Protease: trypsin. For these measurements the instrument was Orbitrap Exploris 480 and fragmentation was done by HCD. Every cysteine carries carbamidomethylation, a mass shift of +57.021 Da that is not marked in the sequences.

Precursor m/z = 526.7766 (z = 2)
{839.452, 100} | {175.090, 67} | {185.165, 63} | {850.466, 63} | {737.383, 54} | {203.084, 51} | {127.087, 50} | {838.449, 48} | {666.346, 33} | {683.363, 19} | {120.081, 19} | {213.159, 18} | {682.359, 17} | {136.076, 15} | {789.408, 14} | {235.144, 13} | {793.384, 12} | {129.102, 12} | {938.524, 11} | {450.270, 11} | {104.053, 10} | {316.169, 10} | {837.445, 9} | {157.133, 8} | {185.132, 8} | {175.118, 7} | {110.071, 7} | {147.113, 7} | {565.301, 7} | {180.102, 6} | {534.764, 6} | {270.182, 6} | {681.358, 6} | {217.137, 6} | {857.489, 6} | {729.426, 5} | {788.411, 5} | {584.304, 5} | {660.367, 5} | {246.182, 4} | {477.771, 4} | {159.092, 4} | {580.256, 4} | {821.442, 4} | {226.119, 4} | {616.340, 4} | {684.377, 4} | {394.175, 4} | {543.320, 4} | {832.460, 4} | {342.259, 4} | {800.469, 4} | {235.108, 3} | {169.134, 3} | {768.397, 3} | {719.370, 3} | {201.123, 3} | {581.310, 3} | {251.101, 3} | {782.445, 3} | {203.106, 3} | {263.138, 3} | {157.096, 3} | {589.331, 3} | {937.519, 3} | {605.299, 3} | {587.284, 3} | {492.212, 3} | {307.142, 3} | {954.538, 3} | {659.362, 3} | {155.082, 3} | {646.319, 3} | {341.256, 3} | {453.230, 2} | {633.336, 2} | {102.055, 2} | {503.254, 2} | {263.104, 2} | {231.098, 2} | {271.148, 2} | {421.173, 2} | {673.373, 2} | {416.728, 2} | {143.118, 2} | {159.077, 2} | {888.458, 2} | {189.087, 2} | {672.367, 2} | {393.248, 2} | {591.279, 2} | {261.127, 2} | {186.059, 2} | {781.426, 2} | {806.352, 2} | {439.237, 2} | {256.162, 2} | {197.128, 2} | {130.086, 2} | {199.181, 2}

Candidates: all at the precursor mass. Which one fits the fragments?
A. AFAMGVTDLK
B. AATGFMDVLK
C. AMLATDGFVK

Final answer: C, AMLATDGFVK.

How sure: very strong, 99%
Peak labels:
m/z 104.053: immonium M
m/z 120.081: immonium F
m/z 129.102: y(1)-H2O
m/z 130.086: y(1)-NH3
m/z 147.113: y(1)
m/z 175.090: a(2)
m/z 203.084: b(2)
m/z 246.182: y(2)
m/z 316.169: b(3)
m/z 393.248: y(3)
m/z 416.728: y(8)-H2O(2+)
m/z 421.173: internal-TDGF
m/z 450.270: y(4)
m/z 565.301: y(5)
m/z 666.346: y(6)
m/z 719.370: y(7)-H2O
m/z 737.383: y(7)
m/z 832.460: y(8)-H2O
m/z 850.466: y(8)
Probably co-isolated: VPQLLDVNR/2 at m/z 527.31, with y(1) 175.118, b(2) 197.128, y(4) 503.254, y(5) 616.340, y(6) 729.426, y(7) 857.489, y(8) 954.538